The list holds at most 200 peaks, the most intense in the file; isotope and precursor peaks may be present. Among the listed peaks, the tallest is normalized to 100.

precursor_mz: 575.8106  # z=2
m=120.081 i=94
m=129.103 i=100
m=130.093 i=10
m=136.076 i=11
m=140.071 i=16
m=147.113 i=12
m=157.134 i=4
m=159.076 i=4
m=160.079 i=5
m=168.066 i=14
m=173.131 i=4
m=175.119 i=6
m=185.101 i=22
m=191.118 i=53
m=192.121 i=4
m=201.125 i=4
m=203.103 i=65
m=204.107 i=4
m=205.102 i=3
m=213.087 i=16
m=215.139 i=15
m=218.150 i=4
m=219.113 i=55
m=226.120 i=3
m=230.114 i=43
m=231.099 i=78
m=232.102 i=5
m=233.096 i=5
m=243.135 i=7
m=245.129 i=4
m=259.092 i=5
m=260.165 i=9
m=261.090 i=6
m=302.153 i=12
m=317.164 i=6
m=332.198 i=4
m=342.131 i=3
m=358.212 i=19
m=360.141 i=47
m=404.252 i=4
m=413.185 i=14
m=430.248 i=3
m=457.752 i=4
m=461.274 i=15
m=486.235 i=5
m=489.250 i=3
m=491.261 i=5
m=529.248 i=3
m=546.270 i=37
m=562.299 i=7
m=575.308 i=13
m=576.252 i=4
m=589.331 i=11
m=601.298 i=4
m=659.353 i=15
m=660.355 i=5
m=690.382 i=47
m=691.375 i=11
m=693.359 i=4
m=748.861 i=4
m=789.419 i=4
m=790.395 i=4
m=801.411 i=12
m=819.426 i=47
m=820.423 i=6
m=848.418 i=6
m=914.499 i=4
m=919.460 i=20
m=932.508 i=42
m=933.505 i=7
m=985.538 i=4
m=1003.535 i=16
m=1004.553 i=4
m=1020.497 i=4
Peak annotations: y1-H2O = 129.103 | immonium F = 120.081 | b2 = 219.113 | a2 = 191.118 | y8 = 819.426 | y7 = 690.382 | y9 = 932.508 | y5 = 461.274 | y1 = 147.113 | y8-H2O = 801.411 | y6 = 589.331 | y9 isotope = 933.505 | y8 isotope = 820.423 | y9-H2O = 914.499 | b3 = 332.198 | y2-NH3 = 201.125 | y9-H2O^2+ = 457.752 | y2 = 218.150 | y4 = 404.252 | a2 isotope = 192.121 | y10-H2O = 985.538
Best match: FALETQGSVAK - very high
Modifications: none; Calculated monoisotopic mass: 1149.6030 Da; Precursor error: +3.2 ppm; Bonds covered: 8 of 10

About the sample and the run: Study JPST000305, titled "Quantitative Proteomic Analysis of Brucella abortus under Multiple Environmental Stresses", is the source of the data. Organism: Brucella abortus. Recorded for this sample: strain: 104-M; material: cells. The peptides come from proteins digested with trypsin. MS/MS acquired on Q Exactive.